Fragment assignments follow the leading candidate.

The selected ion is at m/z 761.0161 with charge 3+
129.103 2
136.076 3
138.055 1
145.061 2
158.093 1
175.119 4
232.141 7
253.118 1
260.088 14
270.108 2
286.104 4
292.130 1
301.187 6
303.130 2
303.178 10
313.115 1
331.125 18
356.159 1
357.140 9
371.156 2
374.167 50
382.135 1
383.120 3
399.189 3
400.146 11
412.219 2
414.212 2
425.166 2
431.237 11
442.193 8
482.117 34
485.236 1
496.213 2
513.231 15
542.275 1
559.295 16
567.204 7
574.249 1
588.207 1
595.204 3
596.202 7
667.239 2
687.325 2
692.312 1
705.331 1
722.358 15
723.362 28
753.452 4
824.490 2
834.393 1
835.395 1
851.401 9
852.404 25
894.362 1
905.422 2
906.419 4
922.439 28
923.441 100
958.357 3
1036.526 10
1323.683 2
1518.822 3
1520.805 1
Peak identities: 301.187 [y3], 753.452 [y7], 824.490 [y8], 1323.683 [y13], 588.207 [b5], 958.357 [b9], 129.103 [y1-H2O], 412.219 [y4-H2O], 894.362 [b9-CH4SO]
Candidate: M[+15.9949]HESSPSADPGDTEAPLLEPGK [60%] or something unlisted [40%]
Measured neutral mass: 2280.026 Da

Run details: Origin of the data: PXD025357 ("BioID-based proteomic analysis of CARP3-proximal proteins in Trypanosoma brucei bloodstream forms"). Sample source (organism): Trypanosoma brucei. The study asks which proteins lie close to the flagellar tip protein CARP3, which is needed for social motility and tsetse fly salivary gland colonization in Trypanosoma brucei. Sample conditions: material: cells; time: bloodstream form. Cleaved with trypsin. Spectrometer: Q Exactive. These are deconvoluted peaks, so an ion of higher charge, the precursor included, can appear at its 1+ m/z.